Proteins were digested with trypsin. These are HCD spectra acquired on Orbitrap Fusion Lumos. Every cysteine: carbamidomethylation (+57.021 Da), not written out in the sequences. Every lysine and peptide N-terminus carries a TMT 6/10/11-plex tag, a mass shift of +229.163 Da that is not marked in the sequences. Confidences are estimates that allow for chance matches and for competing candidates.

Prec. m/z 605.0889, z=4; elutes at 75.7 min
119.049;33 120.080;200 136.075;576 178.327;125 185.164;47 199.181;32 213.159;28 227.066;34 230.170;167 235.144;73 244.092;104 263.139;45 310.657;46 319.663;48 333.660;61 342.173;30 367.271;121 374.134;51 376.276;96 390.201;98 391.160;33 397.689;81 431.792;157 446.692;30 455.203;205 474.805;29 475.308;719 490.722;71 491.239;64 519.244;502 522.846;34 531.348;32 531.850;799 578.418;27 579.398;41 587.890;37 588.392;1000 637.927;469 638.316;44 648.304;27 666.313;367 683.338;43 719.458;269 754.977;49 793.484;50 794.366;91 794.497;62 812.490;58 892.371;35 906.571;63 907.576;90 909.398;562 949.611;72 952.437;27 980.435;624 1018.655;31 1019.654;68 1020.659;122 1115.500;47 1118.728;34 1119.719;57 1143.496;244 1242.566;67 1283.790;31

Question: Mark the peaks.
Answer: 376.276 = y1 | 367.271 = y2 2+ | 431.792 = y3 2+ | 949.611 = y4 | 475.308 = y4 2+ | 531.850 = y5 2+ | 588.392 = y6 2+ | 637.927 = y7 2+ | 719.458 = y8 2+ | 754.977 = y9 2+ | 812.490 = y10 2+ | 390.201 = b1 | 519.244 = b2 | 666.313 = b3 | 794.366 = b4 | 909.398 = b5 | 980.435 = b6 | 1143.496 = b7 | 1242.566 = b8 | 522.846 = y5-H2O 2+ | 648.304 = b3-H2O | 892.371 = b5-NH3 | 638.316 = a3 | 952.437 = a6 | 1115.500 = a7 | 185.164 = int. VL-CO | 213.159 = int. VL | 235.144 = int. YV-CO | 244.092 = int. QD | 263.139 = int. YV | 391.160 = int. FQD | 120.080 = immonium F | 136.075 = immonium Y | 230.170 = cleaved tag

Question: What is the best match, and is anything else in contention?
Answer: CEFQDAYVLLSEKK 0.99